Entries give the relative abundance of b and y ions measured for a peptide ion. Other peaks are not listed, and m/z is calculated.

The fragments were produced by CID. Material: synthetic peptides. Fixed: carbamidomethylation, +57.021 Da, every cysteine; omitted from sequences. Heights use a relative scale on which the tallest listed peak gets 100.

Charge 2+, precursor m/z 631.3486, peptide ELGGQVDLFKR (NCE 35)
243.134|11 (b2)
300.155|1 (b3)
303.214|11 (y2)
357.177|4 (b4)
389.235|1 (y6(2+))
450.282|20 (y3)
453.264|3 (y7(2+))
481.775|15 (y8(2+))
485.235|5 (b5)
510.285|100 (y9(2+))
544.293|1 (b10(2+))
563.366|42 (y4)
566.827|40 (y10(2+))
584.304|3 (b6)
678.393|51 (y5)
699.331|6 (b7)
777.462|43 (y6)
812.415|3 (b8)
905.520|8 (y7)
959.483|3 (b9)
962.542|6 (y8)
1019.563|32 (y9)
1087.578|2 (b10)
1132.647|5 (y10)

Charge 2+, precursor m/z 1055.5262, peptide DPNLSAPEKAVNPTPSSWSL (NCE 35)
327.130|2 (b3)
405.213|2 (y3)
440.214|11 (b4)
492.245|1 (y4)
512.259|1 (b10(2+))
527.246|10 (b5)
579.277|1 (y5)
598.283|20 (b6)
667.341|1 (b13(2+))
676.330|79 (y6)
695.336|1 (b7)
708.362|1 (y13(2+))
717.865|1 (b14(2+))
756.888|2 (y14(2+))
766.391|1 (b15(2+))
777.378|6 (y7)
792.407|3 (y15(2+))
809.907|2 (b16(2+))
824.378|4 (b8)
835.923|1 (y16(2+))
853.423|4 (b17(2+))
874.430|98 (y8)
892.465|4 (y17(2+))
946.463|27 (b18(2+))
949.486|4 (y18(2+))
952.473|6 (b9)
988.473|100 (y9)
989.979|56 (b19(2+))
998.013|26 (y19(2+))
1023.511|20 (b10)
1087.542|7 (y10)
1122.579|100 (b11)
1158.579|6 (y11)
1236.622|94 (b12)
1286.674|8 (y12)
1333.675|3 (b13)
1415.717|1 (y13)
1434.722|68 (b14)
1512.769|71 (y14)
1531.775|1 (b15)
1583.806|18 (y15)
1618.807|3 (b16)
1670.838|18 (y16)
1705.839|5 (b17)
1783.922|1 (y17)
1897.965|1 (y18)

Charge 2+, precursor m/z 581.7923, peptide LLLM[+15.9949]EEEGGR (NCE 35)
175.119|1 (y1)
227.175|20 (b2)
232.140|1 (y2)
289.162|10 (y3)
338.648|1 (y6(2+))
340.259|7 (b3)
412.166|4 (y7(2+))
418.204|13 (y4)
468.708|100 (y8(2+))
487.295|11 (b4)
525.250|10 (y9(2+))
547.247|13 (y5)
616.337|5 (b5)
676.290|32 (y6)
745.380|7 (b6)
823.325|43 (y7)
874.423|7 (b7)
931.444|1 (b8)
936.409|56 (y8)
988.466|2 (b9)
1049.493|3 (y9)

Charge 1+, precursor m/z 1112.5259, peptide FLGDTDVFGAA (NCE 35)
318.181|1 (b3)
365.182|2 (y4)
433.208|4 (b4)
464.250|2 (y5)
534.256|6 (b5)
579.277|1 (y6)
649.283|10 (b6)
680.325|6 (y7)
748.351|41 (b7)
795.352|1 (y8)
852.373|6 (y9)
895.420|45 (b8)
952.441|16 (b9)
965.457|1 (y10)
1023.478|100 (b10)